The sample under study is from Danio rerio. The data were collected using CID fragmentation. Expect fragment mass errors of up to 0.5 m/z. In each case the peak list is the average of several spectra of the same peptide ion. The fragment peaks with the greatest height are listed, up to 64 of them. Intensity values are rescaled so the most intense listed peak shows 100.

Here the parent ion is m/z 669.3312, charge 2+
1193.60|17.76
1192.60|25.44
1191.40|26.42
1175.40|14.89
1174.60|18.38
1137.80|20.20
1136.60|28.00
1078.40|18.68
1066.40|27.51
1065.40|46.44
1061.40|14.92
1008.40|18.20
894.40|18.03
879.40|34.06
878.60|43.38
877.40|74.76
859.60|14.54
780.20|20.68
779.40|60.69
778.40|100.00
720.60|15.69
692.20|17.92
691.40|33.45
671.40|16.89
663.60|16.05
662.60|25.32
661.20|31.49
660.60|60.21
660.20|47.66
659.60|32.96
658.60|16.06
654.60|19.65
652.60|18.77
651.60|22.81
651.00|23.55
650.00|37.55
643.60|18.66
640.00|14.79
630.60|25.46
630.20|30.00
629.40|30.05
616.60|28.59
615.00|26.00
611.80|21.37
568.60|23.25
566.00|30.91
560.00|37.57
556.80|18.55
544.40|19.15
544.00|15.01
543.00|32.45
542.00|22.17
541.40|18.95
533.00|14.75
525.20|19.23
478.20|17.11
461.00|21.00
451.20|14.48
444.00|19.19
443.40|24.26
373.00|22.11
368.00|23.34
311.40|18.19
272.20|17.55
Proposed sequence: NSAGMVSC[Carbamidomethyl]SALLK
Conf.: 99%
Not ruled out: none found
Matched intensity: 37%
Bond coverage: 10 of 12
Peak identities:
* 373.00 = y_3
* 444.00 = b_5-17 or y_4
* 461.00 = b_5
* 660.60 = prec-18^2
* 691.40 = y_6
* 778.40 = y_7
* 779.40 = y_7 iso1
* 877.40 = y_8
* 878.60 = y_8 iso1
* 894.40 = b_9
* 1008.40 = y_9
* 1061.40 = b_11-17
* 1065.40 = y_10
* 1066.40 = y_10 iso1
* 1078.40 = b_11
* 1136.60 = y_11
* 1191.40 = b_12